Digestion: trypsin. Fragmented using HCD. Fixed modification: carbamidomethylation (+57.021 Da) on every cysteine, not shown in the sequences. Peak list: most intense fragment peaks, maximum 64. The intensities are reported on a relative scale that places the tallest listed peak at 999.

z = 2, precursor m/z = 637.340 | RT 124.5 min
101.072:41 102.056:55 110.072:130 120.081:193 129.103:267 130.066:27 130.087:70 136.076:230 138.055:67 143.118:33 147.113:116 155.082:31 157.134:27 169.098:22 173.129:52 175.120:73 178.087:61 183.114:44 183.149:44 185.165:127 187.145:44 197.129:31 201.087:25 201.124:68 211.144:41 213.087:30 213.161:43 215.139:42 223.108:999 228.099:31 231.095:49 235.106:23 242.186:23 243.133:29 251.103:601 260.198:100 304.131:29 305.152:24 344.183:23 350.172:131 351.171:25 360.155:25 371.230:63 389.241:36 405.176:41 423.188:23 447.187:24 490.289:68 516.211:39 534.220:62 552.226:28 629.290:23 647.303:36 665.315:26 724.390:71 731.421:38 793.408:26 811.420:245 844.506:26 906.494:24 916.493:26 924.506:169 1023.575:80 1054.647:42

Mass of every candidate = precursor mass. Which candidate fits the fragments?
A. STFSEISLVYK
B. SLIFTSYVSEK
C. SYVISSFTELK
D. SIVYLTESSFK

Answer: C
The counts of b and y ions that match are 4 for A, 2 for B, 10 for C and 3 for D.

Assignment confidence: 0.99
Peak identities: 147.113 y1, 260.198 y2, 389.241 y3, 490.289 y4, 724.390 y6, 811.420 y7, 924.506 y8, 1023.575 y9, 251.103 b2, 350.172 b3, 129.103 y1-H2O, 130.087 y1-NH3, 242.186 y2-H2O, 371.230 y3-H2O, 793.408 y7-H2O, 906.494 y8-H2O, 223.108 a2, 173.129 int(IS-CO), 183.114 int(IS-H2O), 185.165 int(VI-CO), 201.124 int(IS), 213.161 int(VI), 215.139 int(EL-CO), 235.106 int(SF), 243.133 int(EL), 344.183 int(TEL), 423.188 int(SSFT), 102.056 imm(E), 120.081 imm(F), 136.076 imm(Y)